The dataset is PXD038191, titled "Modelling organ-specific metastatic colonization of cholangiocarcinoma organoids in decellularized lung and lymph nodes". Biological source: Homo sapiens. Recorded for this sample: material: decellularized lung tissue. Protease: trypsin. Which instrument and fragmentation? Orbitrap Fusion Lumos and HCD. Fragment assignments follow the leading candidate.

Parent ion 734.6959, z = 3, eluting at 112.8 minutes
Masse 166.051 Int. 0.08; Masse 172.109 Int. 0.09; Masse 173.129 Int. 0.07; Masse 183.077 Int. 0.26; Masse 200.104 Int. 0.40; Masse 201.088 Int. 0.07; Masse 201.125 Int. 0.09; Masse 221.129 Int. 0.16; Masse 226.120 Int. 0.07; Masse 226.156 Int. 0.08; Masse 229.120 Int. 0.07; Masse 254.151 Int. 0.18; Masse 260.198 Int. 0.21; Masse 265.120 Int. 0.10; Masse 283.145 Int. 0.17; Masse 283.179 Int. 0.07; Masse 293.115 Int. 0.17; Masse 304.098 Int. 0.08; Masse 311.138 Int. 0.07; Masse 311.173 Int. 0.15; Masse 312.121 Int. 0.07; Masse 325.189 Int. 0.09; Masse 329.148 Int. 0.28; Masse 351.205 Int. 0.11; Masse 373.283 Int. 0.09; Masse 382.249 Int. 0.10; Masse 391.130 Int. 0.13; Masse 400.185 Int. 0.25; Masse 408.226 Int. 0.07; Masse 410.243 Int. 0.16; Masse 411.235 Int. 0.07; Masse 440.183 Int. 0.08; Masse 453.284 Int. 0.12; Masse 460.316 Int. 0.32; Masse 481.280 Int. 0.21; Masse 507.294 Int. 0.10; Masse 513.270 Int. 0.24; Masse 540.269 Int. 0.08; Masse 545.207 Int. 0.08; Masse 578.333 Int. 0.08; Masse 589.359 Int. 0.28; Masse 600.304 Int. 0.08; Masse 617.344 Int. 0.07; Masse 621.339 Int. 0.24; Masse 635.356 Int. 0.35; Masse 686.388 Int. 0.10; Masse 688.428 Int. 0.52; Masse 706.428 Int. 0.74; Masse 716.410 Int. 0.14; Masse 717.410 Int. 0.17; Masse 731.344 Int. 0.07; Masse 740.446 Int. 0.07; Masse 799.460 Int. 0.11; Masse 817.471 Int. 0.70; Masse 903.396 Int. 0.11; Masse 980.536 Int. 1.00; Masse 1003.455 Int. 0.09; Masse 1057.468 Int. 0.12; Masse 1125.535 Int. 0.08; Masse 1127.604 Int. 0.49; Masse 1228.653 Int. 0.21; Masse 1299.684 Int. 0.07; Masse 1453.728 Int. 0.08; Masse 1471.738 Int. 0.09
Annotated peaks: a2+ = 172.109, internal-LS-CO = 173.129, b2-NH3+ = 183.077, b2+ = 200.104, internal-EA = 201.088, internal-LS = 201.125, internal-EV = 229.120, y2+ = 260.198, internal-YE-CO = 265.120, internal-YE = 293.115, internal-MGN(+0.98) = 304.098, b3-H2O+ = 311.138, b3-NH3+ = 312.121, b3+ = 329.148, y3+ = 373.283, internal-SMGN(+0.98) = 391.130, b4+ = 400.185, internal-FYE = 440.183, y4+ = 460.316, b5+ = 513.270, y5+ = 589.359, b6+ = 600.304, y6+ = 688.428, b7+ = 731.344, y7-H2O+ = 799.460, y7+ = 817.471, b9+ = 903.396, y8+ = 980.536, b11-H2O+ = 1057.468, y9+ = 1127.604, y10+ = 1228.653, y11+ = 1299.684, y13-H2O+ = 1453.728, y13+ = 1471.738
Sequences that fit:
1) AQEALSMGN(+0.98)ATFYEVESILK (almost certain, 98%)
Mods: deamidation on N9; Calculated monoisotopic mass: 2201.0562 Da; Precursor error: +4.4 ppm; Matched intensity: 62%; Backbone bonds with an ion: 16 of 19; Protein match: Laminin subunit gamma-2 (LAMC2, Q13753); Residues: 934-953; Organism: Homo sapiens; Observed mass: 2201.066 Da